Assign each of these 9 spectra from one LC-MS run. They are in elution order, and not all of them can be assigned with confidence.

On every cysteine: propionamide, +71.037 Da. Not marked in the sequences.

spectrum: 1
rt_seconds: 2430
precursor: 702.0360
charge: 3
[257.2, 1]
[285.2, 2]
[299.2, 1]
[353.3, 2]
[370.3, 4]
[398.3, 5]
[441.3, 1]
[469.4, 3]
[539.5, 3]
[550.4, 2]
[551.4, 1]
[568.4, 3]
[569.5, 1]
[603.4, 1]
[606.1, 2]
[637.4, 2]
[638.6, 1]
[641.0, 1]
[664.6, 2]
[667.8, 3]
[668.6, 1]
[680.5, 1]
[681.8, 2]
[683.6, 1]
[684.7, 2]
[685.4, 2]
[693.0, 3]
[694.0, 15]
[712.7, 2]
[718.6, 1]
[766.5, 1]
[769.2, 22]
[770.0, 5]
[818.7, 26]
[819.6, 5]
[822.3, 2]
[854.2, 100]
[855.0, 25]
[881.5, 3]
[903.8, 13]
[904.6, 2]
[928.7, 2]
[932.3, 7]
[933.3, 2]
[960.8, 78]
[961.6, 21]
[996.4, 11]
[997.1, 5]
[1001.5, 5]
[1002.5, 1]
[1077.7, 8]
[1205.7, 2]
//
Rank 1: LAGGVAVINVGAATETEM[+15.9949]KEK
Match confidence: 99%
Elemental formula: C89H154N24O32S
Precursor error: -0.9 ppm
Matched intensity: 65%
Assignments:
mz,ion
854.2,y16^2+
960.8,y19^2+
818.7,y15^2+
769.2,y14^2+
903.8,y17^2+
996.4,y20^2+
932.3,y18^2+
398.3,b5
370.3,a5
568.4,b7
469.4,b6
569.5,b7 M+1

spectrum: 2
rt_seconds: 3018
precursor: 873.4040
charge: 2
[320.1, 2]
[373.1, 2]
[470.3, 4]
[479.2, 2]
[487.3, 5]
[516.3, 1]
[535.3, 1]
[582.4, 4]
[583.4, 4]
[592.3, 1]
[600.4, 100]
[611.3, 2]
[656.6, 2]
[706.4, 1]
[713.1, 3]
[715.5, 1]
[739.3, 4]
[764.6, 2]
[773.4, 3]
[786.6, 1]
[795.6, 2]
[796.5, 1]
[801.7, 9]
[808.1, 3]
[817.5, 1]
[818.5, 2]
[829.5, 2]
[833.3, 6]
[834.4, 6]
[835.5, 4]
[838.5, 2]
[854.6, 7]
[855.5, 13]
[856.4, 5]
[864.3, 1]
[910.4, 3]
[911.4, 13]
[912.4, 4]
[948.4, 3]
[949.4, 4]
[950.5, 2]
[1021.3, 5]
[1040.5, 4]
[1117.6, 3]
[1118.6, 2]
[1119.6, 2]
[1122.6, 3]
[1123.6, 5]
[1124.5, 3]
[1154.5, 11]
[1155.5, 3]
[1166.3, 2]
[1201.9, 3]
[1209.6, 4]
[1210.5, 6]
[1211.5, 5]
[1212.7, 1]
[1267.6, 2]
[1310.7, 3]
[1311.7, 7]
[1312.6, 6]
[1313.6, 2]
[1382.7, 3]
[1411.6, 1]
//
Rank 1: LSYDINEGDGAFYGPK
Match confidence: 99%
Elemental formula: C79H112N18O27
Precursor error: -0.6 ppm
Matched intensity: 17%
Assignments:
mz,ion
911.4,y9
1154.5,y11
854.6,y8
1040.5,y10
912.4,y9 M+1
739.3,y7
773.4,y14^2+
1155.5,y11 M+1
1382.7,y13
1117.6,b11-H2O
1267.6,y12

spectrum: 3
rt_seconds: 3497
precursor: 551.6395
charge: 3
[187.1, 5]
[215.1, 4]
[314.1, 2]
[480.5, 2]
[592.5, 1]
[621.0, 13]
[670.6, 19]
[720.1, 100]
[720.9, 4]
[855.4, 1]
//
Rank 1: TIVVGLDMAHEVLQK
Match confidence: 90%
Elemental formula: C73H125N19O22S
Precursor error: -0.0 ppm
Matched intensity: 95%
Assignments:
mz,ion
720.1,y13^2+
670.6,y12^2+
621.0,y11^2+
187.1,a2
215.1,b2
314.1,b3

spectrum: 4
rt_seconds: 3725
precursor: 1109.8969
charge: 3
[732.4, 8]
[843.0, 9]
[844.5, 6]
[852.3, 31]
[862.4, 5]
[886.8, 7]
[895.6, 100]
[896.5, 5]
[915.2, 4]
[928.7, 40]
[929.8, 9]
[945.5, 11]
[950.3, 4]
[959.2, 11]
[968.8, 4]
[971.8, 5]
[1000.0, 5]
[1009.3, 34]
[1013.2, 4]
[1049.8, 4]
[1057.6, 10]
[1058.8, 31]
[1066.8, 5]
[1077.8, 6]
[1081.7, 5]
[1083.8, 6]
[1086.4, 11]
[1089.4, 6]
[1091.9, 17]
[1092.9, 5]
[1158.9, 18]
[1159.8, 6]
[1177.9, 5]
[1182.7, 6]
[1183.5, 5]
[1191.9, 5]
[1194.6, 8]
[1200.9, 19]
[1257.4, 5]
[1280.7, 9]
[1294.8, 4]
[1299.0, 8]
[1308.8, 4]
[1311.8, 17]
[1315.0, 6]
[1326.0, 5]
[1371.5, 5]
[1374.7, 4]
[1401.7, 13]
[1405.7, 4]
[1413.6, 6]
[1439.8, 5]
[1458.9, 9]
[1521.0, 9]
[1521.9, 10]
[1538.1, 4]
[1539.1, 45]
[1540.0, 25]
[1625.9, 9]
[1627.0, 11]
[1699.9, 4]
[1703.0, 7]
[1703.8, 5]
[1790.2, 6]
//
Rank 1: AEVLNGGQGSVSIVGAVSPAGGDFTEPVTQNTLR
Match confidence: 90%
Elemental formula: C142H231N41O51
Precursor error: -1.6 ppm
Matched intensity: 68%
Assignments:
mz,ion
895.6,y17^2+
1539.1,b17
928.7,y8
1009.3,y20^2+
1058.8,y21^2+
852.3,y16^2+
1540.0,b17 M+1
1200.9,b26^2+
1158.9,y10 or y23^2+
1311.8,b14
1401.7,y29^2+
1627.0,b18 M+1
1057.6,y9
1521.9,b17-NH3
1521.0,b32^2+ or b17-H2O
1625.9,b18
929.8,y8 M+1
1299.0,b28^2+
732.4,y6
1194.6,b13-H2O
1703.0,y16
1790.2,y17
1439.8,b16
1081.7,b12-H2O
1703.8,y16 M+1
1294.8,b14-NH3

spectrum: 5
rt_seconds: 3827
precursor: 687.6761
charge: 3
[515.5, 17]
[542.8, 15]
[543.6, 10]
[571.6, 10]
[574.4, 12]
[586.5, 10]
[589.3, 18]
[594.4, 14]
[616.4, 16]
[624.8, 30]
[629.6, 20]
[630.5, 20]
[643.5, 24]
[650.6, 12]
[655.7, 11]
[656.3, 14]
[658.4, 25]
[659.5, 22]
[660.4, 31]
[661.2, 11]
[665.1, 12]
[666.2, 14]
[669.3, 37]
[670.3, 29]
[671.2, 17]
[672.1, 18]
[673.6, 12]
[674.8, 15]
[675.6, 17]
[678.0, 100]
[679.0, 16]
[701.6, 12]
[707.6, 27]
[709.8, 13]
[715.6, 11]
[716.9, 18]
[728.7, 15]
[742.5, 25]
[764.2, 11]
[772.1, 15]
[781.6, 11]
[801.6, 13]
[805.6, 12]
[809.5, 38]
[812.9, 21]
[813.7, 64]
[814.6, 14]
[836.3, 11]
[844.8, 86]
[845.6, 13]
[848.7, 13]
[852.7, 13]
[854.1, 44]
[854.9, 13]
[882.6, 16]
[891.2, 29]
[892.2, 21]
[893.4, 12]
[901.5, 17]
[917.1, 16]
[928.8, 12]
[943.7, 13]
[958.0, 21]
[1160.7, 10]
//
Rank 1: GVDPMECVAM[+15.9949]GAAVQAAIIK
Match confidence: 85%
Elemental formula: C87H149N23O28S3
Precursor error: -1.9 ppm
Matched intensity: 30%
Assignments:
mz,ion
844.8,b17^2+
813.7,y8
809.5,b16^2+
660.4,b13^2+
624.8,b12^2+
742.5,y7
643.5,y6
589.3,b11^2+
716.9,y14^2+
515.5,y5
901.5,b18^2+
814.6,y8 M+1
781.6,y15^2+

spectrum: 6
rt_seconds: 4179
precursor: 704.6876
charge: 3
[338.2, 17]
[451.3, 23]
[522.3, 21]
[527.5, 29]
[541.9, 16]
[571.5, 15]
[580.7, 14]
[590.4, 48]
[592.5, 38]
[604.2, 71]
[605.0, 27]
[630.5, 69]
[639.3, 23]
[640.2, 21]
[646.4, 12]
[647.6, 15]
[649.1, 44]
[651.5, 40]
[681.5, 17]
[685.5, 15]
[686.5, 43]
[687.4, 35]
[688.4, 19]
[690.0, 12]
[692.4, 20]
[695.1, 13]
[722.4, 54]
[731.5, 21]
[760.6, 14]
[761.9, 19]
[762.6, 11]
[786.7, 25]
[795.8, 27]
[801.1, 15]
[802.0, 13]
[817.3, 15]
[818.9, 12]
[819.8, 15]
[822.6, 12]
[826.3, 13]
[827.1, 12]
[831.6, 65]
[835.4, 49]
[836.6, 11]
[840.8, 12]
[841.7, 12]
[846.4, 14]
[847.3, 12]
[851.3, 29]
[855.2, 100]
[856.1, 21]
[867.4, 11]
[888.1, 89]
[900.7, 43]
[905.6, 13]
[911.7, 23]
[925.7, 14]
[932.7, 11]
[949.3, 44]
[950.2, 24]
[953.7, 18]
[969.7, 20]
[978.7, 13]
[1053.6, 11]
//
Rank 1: TSDVAGDGTTTATVLAEAIYR
Match confidence: 99%
Elemental formula: C89H146N24O35
Precursor error: +1.3 ppm
Matched intensity: 41%
Assignments:
mz,ion
855.2,y17^2+
888.1,b19^2+
604.2,y11^2+
630.5,b14-H2O^2+
831.6,b18^2+
722.4,y6
835.4,y7
651.5,y5
639.3,b14^2+
451.3,y3
731.5,b16^2+
522.3,y4
969.7,b20^2+
338.2,y2
836.6,y7 M+1

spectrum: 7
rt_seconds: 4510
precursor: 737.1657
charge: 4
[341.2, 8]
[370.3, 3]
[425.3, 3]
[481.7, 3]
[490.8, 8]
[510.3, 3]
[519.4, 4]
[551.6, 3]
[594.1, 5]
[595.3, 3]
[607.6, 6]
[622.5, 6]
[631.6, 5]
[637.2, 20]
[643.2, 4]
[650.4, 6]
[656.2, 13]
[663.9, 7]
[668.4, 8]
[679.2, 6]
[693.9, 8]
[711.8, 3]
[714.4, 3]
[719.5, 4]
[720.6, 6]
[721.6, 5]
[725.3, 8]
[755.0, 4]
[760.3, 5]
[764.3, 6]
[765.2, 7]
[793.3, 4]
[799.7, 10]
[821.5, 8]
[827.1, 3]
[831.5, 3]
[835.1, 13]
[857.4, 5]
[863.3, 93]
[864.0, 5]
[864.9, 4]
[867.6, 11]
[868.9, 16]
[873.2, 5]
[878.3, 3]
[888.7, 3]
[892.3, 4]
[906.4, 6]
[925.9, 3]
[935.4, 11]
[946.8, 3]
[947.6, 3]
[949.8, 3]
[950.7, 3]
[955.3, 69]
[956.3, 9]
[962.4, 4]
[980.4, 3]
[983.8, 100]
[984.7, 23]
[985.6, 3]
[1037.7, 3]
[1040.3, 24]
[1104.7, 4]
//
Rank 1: ETGAPLVAQLGPGILTQIYDGIQRPLPK
Match confidence: 90%
Elemental formula: C134H221N35O39
Precursor error: -1.7 ppm
Matched intensity: 57%
Assignments:
mz,ion
983.8,y18^2+
863.3,y24^3+
955.3,y17^2+
1040.3,y19^2+
637.2,y17^3+
656.2,y18^3+
867.6,b9
693.9,y19^3+
668.4,b7
341.2,b4-H2O
821.5,y14^2+
980.4,b10
1037.7,b11

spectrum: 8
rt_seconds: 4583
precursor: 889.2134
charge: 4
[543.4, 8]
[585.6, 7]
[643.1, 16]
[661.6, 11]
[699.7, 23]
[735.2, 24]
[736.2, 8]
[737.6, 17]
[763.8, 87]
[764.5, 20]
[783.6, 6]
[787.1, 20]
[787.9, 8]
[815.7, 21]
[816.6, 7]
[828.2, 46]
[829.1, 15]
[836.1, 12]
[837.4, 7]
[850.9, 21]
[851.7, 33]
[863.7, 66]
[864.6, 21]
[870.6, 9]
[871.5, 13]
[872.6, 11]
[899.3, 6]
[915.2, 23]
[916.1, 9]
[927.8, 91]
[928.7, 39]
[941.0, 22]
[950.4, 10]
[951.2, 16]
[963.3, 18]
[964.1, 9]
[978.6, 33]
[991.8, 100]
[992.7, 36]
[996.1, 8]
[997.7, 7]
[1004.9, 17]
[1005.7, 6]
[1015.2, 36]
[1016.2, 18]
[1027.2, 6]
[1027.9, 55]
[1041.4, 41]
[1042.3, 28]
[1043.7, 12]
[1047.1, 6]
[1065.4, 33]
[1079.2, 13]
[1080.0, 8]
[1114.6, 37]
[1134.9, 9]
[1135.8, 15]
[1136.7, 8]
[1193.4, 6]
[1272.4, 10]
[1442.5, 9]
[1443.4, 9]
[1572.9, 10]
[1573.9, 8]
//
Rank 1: DVMIFIDELHM[+15.9949]LVGAGAAEGAIDASNILKPALSR
Match confidence: 65%
Not ruled out: DVM[+15.9949]IFIDELHMLVGAGAAEGAIDASNILKPALSR, probability 25%
Assignments, taking the likeliest candidate:
mz,ion
991.8,y21^2+
927.8,y19^2+
763.8,y15^2+
863.7,y17^2+
828.2,y16^2+
1041.4,y22^2+
1015.2,b19^2+
735.2,y14^2+
699.7,y13^2+
915.2,b17^2+
850.9,b15^2+
815.7,b14^2+
787.1,b13^2+
963.3,y20^2+ or b8
737.6,b12^2+
643.1,y12^2+
1135.8,b22^2+
1079.2,b21^2+
1043.7,b20^2+
661.6,y21^3+
1272.4,b25^2+
950.4,b18^2+
1572.9,b13
1442.5,b28^2+
1573.9,b13 M+1
543.4,y5
585.6,y11^2+
899.3,y18^2+
1193.4,b23^2+

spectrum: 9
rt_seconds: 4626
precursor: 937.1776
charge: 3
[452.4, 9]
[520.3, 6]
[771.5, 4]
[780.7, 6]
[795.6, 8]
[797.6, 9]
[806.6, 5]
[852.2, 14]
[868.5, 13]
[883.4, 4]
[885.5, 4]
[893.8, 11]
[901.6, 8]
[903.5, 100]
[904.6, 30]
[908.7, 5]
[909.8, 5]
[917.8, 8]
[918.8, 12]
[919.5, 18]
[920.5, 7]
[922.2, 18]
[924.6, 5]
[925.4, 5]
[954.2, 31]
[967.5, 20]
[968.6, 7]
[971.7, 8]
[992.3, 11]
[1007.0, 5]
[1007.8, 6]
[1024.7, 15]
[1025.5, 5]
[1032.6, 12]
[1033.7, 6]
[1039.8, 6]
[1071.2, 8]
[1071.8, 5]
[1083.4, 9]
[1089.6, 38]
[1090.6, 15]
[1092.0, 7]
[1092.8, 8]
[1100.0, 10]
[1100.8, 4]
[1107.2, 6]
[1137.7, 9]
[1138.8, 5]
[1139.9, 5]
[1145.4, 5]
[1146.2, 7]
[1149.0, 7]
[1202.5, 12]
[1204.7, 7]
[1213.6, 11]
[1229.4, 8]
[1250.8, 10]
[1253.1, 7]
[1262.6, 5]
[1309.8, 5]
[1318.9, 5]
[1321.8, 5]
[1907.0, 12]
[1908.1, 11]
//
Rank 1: DGLVEIGLAVGIIAAQSIGEPGTQLTMR
Match confidence: 99%
Elemental formula: C122H209N33O40S
Precursor error: +1.9 ppm
Matched intensity: 70%
Assignments:
mz,ion
903.5,y8
1089.6,y10
954.2,b20^2+
904.6,y8 M+1
967.5,b10
922.2,y18^2+
1090.6,y10 M+1
1024.7,b11
852.2,b18-H2O^2+
868.5,b9
1907.0,b20
1032.6,y9
1202.5,b25^2+ or y11
1213.6,y24^2+
893.8,y17^2+
1908.1,b20 M+1
1250.8,b13
452.4,y8^2+
1137.7,b12
797.6,b8
971.7,y19^2+
795.6,b17-H2O^2+
1092.0,y22^2+
968.6,b10 M+1
520.3,y4
1033.7,y9 M+1
780.7,y15^2+
1262.6,y25^2+
806.6,y7
1025.5,b11 M+1
1138.8,b12 M+1
1321.8,b14
1007.0,y20^2+
771.5,y15-H2O^2+
885.5,y8-H2O

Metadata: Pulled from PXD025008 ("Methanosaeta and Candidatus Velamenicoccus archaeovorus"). Protein cleavage by trypsin. The spectra come from LTQ Orbitrap Velos, and fragmentation was by CID. Fragments were measured at unit resolution, so match them within 0.5 m/z.